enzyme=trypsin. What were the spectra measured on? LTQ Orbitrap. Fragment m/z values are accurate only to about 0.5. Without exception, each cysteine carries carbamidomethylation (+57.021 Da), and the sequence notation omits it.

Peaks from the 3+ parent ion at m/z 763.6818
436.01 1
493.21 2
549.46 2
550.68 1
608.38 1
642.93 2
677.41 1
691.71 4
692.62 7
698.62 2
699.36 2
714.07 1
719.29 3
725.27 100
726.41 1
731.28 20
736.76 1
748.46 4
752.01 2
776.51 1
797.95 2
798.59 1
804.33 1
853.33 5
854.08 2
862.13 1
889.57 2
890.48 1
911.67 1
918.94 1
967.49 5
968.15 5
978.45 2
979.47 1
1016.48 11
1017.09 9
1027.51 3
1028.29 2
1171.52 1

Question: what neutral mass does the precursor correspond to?
First m/z − 1.00728, then × 3: 2288.024 Da.

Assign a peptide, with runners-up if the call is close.
- EKPLVQVLS[+79.9663]DDDS[+79.9663]EVKEAK | 99%

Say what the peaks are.
y11^2 (691.71); precursor-98^3 (731.28); y12^2 (748.46); b8-18 (889.57); b8-18 iso1 (890.48); y17^2 (1016.48); b17-18^2 (1027.51)

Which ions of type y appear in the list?
y11, y12 and y17.

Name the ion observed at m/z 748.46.
The ion y12^2 accounts for m/z 748.46: the last 12 residues (LSDDDSEVKEAK), charge 2+.